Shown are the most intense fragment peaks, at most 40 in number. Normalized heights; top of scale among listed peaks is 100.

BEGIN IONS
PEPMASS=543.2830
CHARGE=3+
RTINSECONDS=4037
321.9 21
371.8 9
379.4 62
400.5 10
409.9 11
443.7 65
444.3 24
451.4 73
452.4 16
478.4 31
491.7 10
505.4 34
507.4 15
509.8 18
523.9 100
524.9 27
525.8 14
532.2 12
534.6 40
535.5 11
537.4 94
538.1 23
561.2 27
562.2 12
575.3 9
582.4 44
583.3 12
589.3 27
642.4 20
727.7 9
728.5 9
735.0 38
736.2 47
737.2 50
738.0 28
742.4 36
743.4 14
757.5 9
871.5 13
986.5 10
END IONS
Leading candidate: (+304.21)-TVHDEC(+57.02)MK(+304.21) 99%
Chemical formula: C56[13C]14H116N14[15N]4O21S2
Explained intensity: 58%
Bonds covered: 6 of 7
From protein: Diacylglycerol kinase epsilon (DGKE, P52429)
Organism: Homo sapiens
Measured neutral mass: 1626.827 Da
Residues whose order the peaks leave open: T1-V2
Matched peaks: 451.4 is y1 | 582.4 is y2 | 742.4 is y3 | 371.8 is y3^2 | 871.5 is y4 | 986.5 is y5 | 505.4 is b2 | 642.4 is b3 | 321.9 is b3^2 | 757.5 is b4 | 379.4 is b4^2 | 443.7 is b5^2 | 523.9 is b6^2 | 589.3 is b7^2 | 537.4 is p-18^3 | 452.4 is y1 iso1 | 583.3 is y2 iso1 | 743.4 is y3 iso1

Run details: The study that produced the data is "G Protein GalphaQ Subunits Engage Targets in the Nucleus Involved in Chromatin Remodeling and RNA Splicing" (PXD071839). The sample under study is from Homo sapiens. Conditions of this sample: strain: HEK293A; material: cells; extract: streptavidin pulldown of biotinylated proteins; multiplexed conditions: Galphaq(Q209L)-TurboID, Galphaq(wild type)-TurboID, TurboID-CaaX control. Protein cleavage by trypsin. Instrument: Orbitrap Fusion; fragmentation: CID. Fragments were measured at unit resolution, so match them within 0.5 m/z.